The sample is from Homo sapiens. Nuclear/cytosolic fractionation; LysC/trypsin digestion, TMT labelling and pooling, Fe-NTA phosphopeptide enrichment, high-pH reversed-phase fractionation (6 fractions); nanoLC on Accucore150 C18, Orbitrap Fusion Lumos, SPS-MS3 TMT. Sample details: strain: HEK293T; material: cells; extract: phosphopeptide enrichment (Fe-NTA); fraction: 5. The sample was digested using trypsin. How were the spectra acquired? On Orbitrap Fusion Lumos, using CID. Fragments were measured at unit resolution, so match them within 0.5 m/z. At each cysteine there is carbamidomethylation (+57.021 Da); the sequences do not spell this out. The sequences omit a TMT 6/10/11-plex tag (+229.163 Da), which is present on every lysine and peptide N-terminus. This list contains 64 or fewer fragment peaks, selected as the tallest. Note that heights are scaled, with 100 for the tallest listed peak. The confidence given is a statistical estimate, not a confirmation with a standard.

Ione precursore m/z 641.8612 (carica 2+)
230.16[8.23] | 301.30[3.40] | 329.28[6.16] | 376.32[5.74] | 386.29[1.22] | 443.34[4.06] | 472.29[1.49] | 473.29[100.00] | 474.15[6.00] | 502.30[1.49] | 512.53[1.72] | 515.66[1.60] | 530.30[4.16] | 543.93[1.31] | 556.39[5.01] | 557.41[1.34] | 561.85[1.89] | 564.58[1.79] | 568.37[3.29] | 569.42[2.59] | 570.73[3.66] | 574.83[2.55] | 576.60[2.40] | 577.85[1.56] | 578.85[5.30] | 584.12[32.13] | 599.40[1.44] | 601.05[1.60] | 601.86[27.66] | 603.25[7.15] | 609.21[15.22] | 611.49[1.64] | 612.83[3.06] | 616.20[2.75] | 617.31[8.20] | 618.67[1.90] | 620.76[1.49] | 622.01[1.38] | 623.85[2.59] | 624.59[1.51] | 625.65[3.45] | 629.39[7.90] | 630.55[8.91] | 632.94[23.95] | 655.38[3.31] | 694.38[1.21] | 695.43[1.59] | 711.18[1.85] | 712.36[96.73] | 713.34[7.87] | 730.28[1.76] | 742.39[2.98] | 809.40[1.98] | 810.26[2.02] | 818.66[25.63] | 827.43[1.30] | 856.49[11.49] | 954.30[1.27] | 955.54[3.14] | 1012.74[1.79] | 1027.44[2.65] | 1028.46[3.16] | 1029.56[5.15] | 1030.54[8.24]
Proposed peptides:
- VNSVT[+79.9663]PK (prob. 99%)
Monoisotopic mass: 1281.7099 Da
Error: -1.6 ppm
Share of listed intensity explained: 56%
Protein: Zinc finger protein 280C (ZNF280C, Q8ND82)
Protein positions: 181-187
Species: Homo sapiens
Labelled peaks:
473.29 y_2
712.36 b_5-H3PO4
632.94 p-H2O^2+
856.49 y_6-H3PO4
629.39 b_4
713.34 b_5-H3PO4 iso1
329.28 b_1
474.15 y_2 iso1
376.32 y_1
556.39 y_3-H3PO4
530.30 b_3
443.34 b_2
301.30 a_1
655.38 y_4-H3PO4
742.39 y_5-H3PO4
809.40 b_6-H3PO4
557.41 y_3-H3PO4 iso1